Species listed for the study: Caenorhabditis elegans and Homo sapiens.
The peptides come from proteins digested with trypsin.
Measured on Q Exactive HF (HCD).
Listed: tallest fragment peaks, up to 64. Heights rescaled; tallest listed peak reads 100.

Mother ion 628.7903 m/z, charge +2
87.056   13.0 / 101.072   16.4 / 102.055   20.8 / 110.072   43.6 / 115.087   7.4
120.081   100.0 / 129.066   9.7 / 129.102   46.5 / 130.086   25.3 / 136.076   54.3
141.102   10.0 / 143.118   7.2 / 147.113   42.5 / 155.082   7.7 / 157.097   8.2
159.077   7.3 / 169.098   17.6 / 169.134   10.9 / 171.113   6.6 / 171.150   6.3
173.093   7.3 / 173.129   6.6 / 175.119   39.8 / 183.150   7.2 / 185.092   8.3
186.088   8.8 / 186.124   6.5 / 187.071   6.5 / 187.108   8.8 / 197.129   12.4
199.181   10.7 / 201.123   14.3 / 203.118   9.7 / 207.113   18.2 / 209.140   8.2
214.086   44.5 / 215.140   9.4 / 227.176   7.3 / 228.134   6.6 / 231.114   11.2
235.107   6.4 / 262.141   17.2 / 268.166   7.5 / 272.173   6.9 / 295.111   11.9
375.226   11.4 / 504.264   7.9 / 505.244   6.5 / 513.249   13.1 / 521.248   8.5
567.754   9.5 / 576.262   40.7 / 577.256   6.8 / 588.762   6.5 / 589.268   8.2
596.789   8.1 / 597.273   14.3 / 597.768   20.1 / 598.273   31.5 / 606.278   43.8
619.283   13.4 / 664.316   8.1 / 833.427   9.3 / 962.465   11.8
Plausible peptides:
* FM[+15.9949]ESEIELDK - very high, 99%
Elemental formula: C54H85N11O21S
Cleavages seen: 6 of 9
Source protein: Beta-catenin-like protein 1 N-terminal domain-containing protein (ctnb-1, P91401)
Location: 92-101
Organism: Caenorhabditis elegans
Neutral mass: 1255.566 Da
Stretches of unproven order: F1-M2, S4-I6
Fragment assignments:
102.055 imm E
120.081 imm F
129.102 y1-H2O+
130.086 y1-NH3+
147.113 y1+
231.114 b2-CH4SO+
262.141 y2+
295.111 b2+
375.226 y3+
504.264 y4+
596.789 p-CH4SO++
833.427 y7+
962.465 y8+